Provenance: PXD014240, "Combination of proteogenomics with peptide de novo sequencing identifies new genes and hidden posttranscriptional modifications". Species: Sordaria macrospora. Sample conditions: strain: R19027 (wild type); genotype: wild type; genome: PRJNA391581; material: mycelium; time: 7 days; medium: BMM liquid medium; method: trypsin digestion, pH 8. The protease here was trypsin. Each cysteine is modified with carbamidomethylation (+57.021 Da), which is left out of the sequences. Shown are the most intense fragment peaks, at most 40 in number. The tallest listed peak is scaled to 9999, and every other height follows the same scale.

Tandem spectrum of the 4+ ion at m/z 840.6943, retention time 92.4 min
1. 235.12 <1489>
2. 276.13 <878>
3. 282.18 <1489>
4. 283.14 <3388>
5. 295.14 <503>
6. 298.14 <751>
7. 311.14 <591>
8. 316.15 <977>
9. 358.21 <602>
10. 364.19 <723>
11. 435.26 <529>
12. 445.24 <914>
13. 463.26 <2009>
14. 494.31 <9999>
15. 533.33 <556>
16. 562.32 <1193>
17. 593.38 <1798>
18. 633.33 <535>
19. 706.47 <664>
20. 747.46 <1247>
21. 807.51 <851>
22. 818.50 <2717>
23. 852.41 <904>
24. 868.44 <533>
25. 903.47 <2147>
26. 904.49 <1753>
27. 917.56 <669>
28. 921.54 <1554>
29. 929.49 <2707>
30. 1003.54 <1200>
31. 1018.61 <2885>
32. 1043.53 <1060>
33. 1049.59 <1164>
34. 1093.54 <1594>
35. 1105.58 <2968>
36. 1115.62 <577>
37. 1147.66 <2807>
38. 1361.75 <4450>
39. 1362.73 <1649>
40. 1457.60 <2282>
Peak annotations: 494.31 y4, 593.38 y5, 706.47 y6, 807.51 y7, 921.54 y8, 1049.59 y9, 1361.75 y12, 463.26 b4, 562.32 b5, 282.18 b3-18, 445.24 b4-18, 435.26 a4, 298.14 internal-IDS-18, 316.15 internal-IDS, 358.21 internal-PLF, 364.19 internal-SLY
Proposed peptides:
- VSLYVIDSTTPLFFQADTPSQQNTIVPHLK 90%
Modifications: none
Molecular formula: C154H239N37O47
Calculated monoisotopic mass: 3358.7449 Da
Mass error: +0.9 ppm
Protein: Translation machinery-associated protein 20 (SMACR_03761, A0A8S8ZH57)
Protein positions: 56-85
Neutral mass: 3358.748 Da
Residues whose order the peaks leave open: V1-Y4, I6-T18, P19-Q21, P27-K30